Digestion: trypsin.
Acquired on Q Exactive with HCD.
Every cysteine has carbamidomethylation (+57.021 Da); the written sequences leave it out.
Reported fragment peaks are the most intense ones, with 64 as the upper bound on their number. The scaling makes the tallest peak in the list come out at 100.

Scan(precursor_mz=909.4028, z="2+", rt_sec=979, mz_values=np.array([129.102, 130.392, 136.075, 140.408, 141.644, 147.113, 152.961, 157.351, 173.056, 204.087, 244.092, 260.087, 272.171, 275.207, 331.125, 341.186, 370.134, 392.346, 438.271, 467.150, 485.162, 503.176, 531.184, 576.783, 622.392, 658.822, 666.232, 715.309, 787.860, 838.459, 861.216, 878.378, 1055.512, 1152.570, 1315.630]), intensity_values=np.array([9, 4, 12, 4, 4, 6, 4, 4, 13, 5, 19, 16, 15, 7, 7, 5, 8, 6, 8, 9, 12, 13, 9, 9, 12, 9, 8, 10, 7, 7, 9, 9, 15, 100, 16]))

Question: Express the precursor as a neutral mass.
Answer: 1816.791 Da = 2 × (m/z − 1.00728).

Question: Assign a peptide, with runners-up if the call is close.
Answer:
- DGASGDYPGCTDLAYKK	confident

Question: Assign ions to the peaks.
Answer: {"129.102": "y1-H2O", "136.075": "immonium Y", "147.113": "y1", "173.056": "b2", "244.092": "b3", "260.087": "internal-SGD", "275.207": "y2", "331.125": "b4", "370.134": "b5-H2O", "438.271": "y3", "485.162": "b6-H2O", "503.176": "b6", "531.184": "internal-PGCTD", "576.783": "y10++", "622.392": "y5", "666.232": "b7", "787.860": "y14++", "838.459": "y7", "1055.512": "y9", "1152.570": "y10", "1315.630": "y11"}